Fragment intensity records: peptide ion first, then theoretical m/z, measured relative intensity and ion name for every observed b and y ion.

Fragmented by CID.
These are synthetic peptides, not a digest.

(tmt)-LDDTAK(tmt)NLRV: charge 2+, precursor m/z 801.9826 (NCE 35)
343.254 230 b(1) | 387.271 30 y(3) | 429.790 20 y(5)++ | 458.281 330 b(2) | 501.314 690 y(4) | 515.832 350 y(7)++ |
551.829 20 b(6)++ | 573.308 1000 b(3) | 608.851 20 b(7)++ | 630.859 60 y(9)++ | 665.393 40 b(8)++ | 674.356 60 b(4) |
743.443 380 b(9)++ | 745.393 50 b(5) | 858.572 30 y(5) | 929.609 30 y(6) | 1030.657 580 y(7) | 1102.651 30 b(6) |
1145.684 270 y(8) | 1216.694 20 b(7) | 1260.711 80 y(9) | 1329.778 20 b(8)

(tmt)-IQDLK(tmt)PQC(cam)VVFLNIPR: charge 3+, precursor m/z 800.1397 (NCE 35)
272.172 30 y(2) | 343.254 90 b(1) | 385.256 20 y(3) | 471.313 110 b(2) | 499.299 60 y(4) | 528.845 460 b(5)++ |
577.371 20 b(6)++ | 586.340 610 b(3) | 612.383 50 y(5) | 641.400 90 b(7)++ | 671.869 40 y(11)++ | 699.424 80 b(4) |
721.416 160 b(8)++ | 759.451 100 y(6) | 770.950 130 b(9)++ | 820.484 190 b(10)++ | 850.498 130 y(12)++ | 858.520 130 y(7) |
894.018 170 b(11)++ | 907.040 1000 y(13)++ | 950.560 110 b(12)++ | 957.588 60 y(8) | 964.553 70 y(14)++ | 1007.582 140 b(13)++ |
1028.582 270 y(15)++ | 1056.682 80 b(5) | 1064.124 90 b(14)++ | 1112.650 70 b(15)++ | 1117.619 70 y(9) | 1153.734 10 b(6) |
1245.677 10 y(10) | 1342.730 380 y(11) | 1441.824 10 b(8)

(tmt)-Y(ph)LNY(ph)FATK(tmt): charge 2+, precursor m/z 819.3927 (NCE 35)
376.276 1000 y(1) | 469.733 20 y(5)++ | 473.200 810 b(1) | 477.323 590 y(2) | 526.754 20 y(6)++ | 548.361 500 y(3) |
583.296 20 y(7)++ | 586.284 400 b(2) | 695.429 560 y(4) | 700.327 510 b(3) | 938.459 300 y(5) | 943.357 430 b(4) |
1052.502 480 y(6) | 1090.425 490 b(5) | 1161.462 530 b(6) | 1165.586 840 y(7) | 1262.510 250 b(7)

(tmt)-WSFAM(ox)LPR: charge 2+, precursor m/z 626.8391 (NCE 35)
175.119 11 y(1) | 272.172 283 y(2) | 385.256 185 y(3) | 416.250 870 b(1) | 503.282 500 b(2) | 532.291 43 y(4) |
603.328 207 y(5) | 650.350 315 b(3) | 721.387 598 b(4) | 750.397 272 y(6) | 837.429 1000 y(7) | 868.422 576 b(5) |
981.507 924 b(6) | 1078.559 87 b(7)

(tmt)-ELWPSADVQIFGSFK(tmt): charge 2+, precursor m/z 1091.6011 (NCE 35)
359.213 100 b(1) | 376.276 70 y(1) | 472.297 220 b(2) | 523.344 20 y(2) | 610.376 20 y(3) | 658.376 410 b(3) |
667.398 90 y(4) | 755.429 20 b(4) | 762.917 20 y(12)++ | 814.466 170 y(5) | 842.461 30 b(5) | 855.956 30 y(13)++ |
913.498 40 b(6) | 927.550 110 y(6) | 1028.525 270 b(7) | 1055.609 100 y(7) | 1127.593 50 b(8) | 1154.677 270 y(8) |
1255.652 80 b(9) | 1269.704 80 y(9) | 1340.741 40 y(10) | 1368.736 110 b(10) | 1427.773 40 y(11) | 1515.804 70 b(11) |
1524.826 1000 y(12) | 1572.826 30 b(12) | 1659.858 20 b(13) | 1710.905 160 y(13) | 1806.926 30 b(14) | 1823.989 50 y(14)

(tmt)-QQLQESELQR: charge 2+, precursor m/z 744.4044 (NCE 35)
303.178 50 y(2) | 358.229 530 b(1) | 381.193 40 y(6)++ | 416.262 500 y(3) | 486.287 700 b(2) | 545.304 80 y(4) |
599.371 560 b(3) | 632.336 950 y(5) | 727.430 680 b(4) | 761.379 220 y(6) | 856.473 1000 b(5) | 889.437 340 y(7) |
943.505 270 b(6) | 1002.521 550 y(8) | 1072.547 930 b(7) | 1130.580 500 y(9) | 1185.631 370 b(8) | 1313.690 400 b(9)

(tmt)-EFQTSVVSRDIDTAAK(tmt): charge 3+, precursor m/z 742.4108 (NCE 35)
359.213 60 b(1) | 376.276 90 y(1) | 447.313 100 y(2) | 506.281 30 b(2) | 518.350 60 y(3) | 559.822 10 y(8)++ |
603.338 20 y(9)++ | 619.398 730 y(4) | 632.348 90 b(9)++ | 634.340 50 b(3) | 652.872 30 y(10)++ | 689.862 220 b(10)++ |
702.406 20 y(11)++ | 734.425 60 y(5) | 735.387 20 b(4) | 745.922 20 y(12)++ | 796.446 60 y(13)++ | 803.917 1000 b(12)++ |
822.419 40 b(5) | 847.509 90 y(6) | 854.441 30 b(13)++ | 860.476 60 y(14)++ | 889.960 50 b(14)++ | 921.488 60 b(6) |
925.478 90 b(15)++ | 934.010 100 y(15)++ | 962.536 50 y(7) | 1020.556 70 b(7) | 1107.588 10 b(8) | 1205.669 20 y(9) |
1378.716 10 b(10) | 1606.827 20 b(12)

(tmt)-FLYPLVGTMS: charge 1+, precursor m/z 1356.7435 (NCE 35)
377.239 20 b(1) | 490.323 320 b(2) | 653.386 1000 b(3) | 704.365 180 y(7) | 750.439 80 b(4) | 863.523 590 b(5) |
867.428 90 y(8) | 962.591 1000 b(6) | 980.512 10 y(9) | 1019.613 260 b(7) | 1120.660 410 b(8) | 1251.701 420 b(9)

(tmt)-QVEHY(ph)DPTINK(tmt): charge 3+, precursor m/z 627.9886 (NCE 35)
358.229 20 b(1) | 362.203 70 b(4)++ | 376.276 70 y(1) | 401.255 100 y(5)++ | 457.297 20 b(2) | 458.769 10 y(6)++ |
483.718 70 b(5)++ | 490.319 220 y(2) | 541.231 1000 b(6)++ | 580.284 10 y(7)++ | 586.340 80 b(3) | 589.758 110 b(7)++ |
603.403 140 y(3) | 640.281 70 b(8)++ | 648.813 10 y(8)++ | 696.824 30 b(9)++ | 704.450 50 y(4) | 723.399 40 b(4) |
753.845 50 b(10)++ | 762.868 30 y(10)++ | 801.503 360 y(5) | 916.530 30 y(6) | 966.428 10 b(5) | 1081.455 80 b(6)

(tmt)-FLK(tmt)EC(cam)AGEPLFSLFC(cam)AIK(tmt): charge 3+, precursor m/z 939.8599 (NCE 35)
376.276 240 y(1) | 377.239 60 b(1) | 424.294 30 b(3)++ | 488.815 50 b(4)++ | 489.360 210 y(2) | 490.323 60 b(2) |
490.794 20 y(6)++ | 560.397 180 y(3) | 568.831 40 b(5)++ | 604.349 100 b(6)++ | 632.860 160 b(7)++ | 697.381 1000 b(8)++ |
712.912 80 y(10)++ | 720.428 360 y(4) | 745.908 310 b(9)++ | 802.450 600 b(10)++ | 805.944 20 y(12)++ | 847.581 30 b(3) |
867.496 540 y(5) | 875.984 560 b(11)++ | 919.500 320 b(12)++ | 921.478 30 y(14)++ | 976.623 230 b(4) | 980.580 150 y(6) |
1049.576 320 b(14)++ | 1067.612 300 y(7) | 1129.591 170 b(15)++ | 1136.654 10 b(5) | 1165.110 230 b(16)++ | 1207.691 60 b(6) |
1214.681 140 y(8) | 1264.712 30 b(7) | 1393.755 190 b(8) | 1424.817 200 y(10) | 1603.892 10 b(10) | 1610.881 10 y(12)

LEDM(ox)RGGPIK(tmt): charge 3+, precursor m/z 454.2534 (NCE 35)
243.134 90 b(2) | 293.710 60 y(3)++ | 358.161 20 b(3) | 376.276 100 y(1) | 388.174 10 b(7)++ | 428.782 30 y(6)++ |
436.700 20 b(8)++ | 489.360 30 y(2) | 493.242 30 b(9)++ | 502.300 130 y(7)++ | 559.813 1000 y(8)++ | 586.413 20 y(3) |
624.334 160 y(9)++ | 775.340 20 b(7)

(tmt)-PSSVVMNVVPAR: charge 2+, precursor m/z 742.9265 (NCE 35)
246.156 30 y(2) | 327.223 50 b(1) | 328.198 30 y(6)++ | 343.209 360 y(3) | 414.255 140 b(2) | 442.277 140 y(4) |
443.252 30 y(8)++ | 501.287 320 b(3) | 541.346 160 y(5) | 600.355 460 b(4) | 655.389 240 y(6) | 699.424 730 b(5) |
786.429 460 y(7) | 830.464 290 b(6) | 885.497 650 y(8) | 944.507 570 b(7) | 984.566 370 y(9) | 1043.576 720 b(8) |
1071.598 310 y(10) | 1142.644 1000 b(9) | 1158.630 220 y(11) | 1239.697 30 b(10) | 1310.734 220 b(11)

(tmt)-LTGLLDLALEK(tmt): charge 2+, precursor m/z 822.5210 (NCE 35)
343.254 160 b(1) | 376.276 300 y(1) | 444.302 120 b(2) | 501.323 160 b(3) | 505.318 200 y(2) | 614.407 350 b(4) |
618.402 310 y(3) | 689.440 340 y(4) | 727.492 290 b(5) | 802.524 970 y(5) | 842.518 1000 b(6) | 917.551 360 y(6) |
955.603 230 b(7) | 1026.640 280 b(8) | 1030.635 250 y(7) | 1139.724 150 b(9) | 1143.719 60 y(8) | 1200.740 160 y(9) |
1268.766 200 b(10) | 1301.788 270 y(10)

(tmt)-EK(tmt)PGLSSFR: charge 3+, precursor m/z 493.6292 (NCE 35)
175.119 170 y(1) | 248.629 10 y(4)++ | 305.171 70 y(5)++ | 322.187 40 y(2) | 359.213 1000 b(1) | 382.208 30 y(7)++ |
407.265 40 b(3)++ | 409.219 30 y(3) | 435.776 220 b(4)++ | 496.251 30 y(4) | 535.834 300 b(6)++ | 560.837 450 y(8)++ |
579.350 700 b(7)++ | 609.336 40 y(5) | 652.884 550 b(8)++ | 666.357 70 y(6) | 716.471 40 b(2) | 763.410 430 y(7)